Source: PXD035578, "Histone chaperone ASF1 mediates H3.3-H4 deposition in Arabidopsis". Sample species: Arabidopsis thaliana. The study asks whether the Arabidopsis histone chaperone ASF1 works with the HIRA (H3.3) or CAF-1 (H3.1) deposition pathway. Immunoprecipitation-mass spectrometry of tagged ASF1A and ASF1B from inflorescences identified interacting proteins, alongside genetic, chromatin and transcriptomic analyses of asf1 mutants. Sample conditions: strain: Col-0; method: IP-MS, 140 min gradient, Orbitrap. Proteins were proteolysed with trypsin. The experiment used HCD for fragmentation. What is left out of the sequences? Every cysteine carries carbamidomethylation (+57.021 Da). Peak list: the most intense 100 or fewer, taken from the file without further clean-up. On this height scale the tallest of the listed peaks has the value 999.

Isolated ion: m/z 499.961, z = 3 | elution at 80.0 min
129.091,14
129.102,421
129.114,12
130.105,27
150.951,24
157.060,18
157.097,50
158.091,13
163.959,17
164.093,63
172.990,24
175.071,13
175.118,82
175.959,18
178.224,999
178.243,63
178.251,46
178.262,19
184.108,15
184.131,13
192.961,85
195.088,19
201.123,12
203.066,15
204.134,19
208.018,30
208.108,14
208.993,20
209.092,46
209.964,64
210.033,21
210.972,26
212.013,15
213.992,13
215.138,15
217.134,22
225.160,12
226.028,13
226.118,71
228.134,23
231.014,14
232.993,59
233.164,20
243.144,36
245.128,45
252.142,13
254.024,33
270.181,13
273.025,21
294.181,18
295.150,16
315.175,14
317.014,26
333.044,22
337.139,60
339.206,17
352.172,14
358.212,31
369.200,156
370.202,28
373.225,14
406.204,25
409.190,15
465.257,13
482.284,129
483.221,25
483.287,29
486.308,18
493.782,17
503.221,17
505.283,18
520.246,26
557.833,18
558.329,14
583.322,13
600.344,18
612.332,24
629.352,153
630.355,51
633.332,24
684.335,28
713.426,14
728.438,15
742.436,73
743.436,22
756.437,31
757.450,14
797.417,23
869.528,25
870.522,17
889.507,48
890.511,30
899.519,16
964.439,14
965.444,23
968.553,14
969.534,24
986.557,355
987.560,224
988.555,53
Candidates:
1) GVLNKPFLFLGHR (confidence 0.99)
Share of listed intensity explained: 46% | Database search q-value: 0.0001 | Observed mass: 1496.861 Da | Order not shown by the fragments: G1-V2, G11-H12
Fragment matches:
* 129.10 = a2
* 129.11 = Imm-R
* 130.11 = a2 13C
* 157.10 = b2
* 158.09 = y1-NH3
* 175.12 = y1
* 270.18 = b3
* 295.15 = y2-NH3
* 315.18 = y5^2
* 352.17 = y3-NH3
* 358.21 = internal-PFL
* 369.20 = y3
* 370.20 = y3 13C
* 373.23 = internal-KPF
* 465.26 = y4-NH3
* 482.28 = y4
* 483.29 = y4 13C
* 486.31 = internal-KPFL
* 493.78 = y8^2
* 505.28 = internal-PFLF
* 557.83 = y9^2
* 612.33 = y5-NH3
* 629.35 = y5
* 630.36 = y5 13C
* 742.44 = y6
* 743.44 = y6 13C
* 756.44 = b7
* 869.53 = b8
* 889.51 = y7
* 890.51 = y7 13C
* 969.53 = y8-NH3
* 986.56 = y8
* 987.56 = y8 13C
* 988.56 = y8 13C2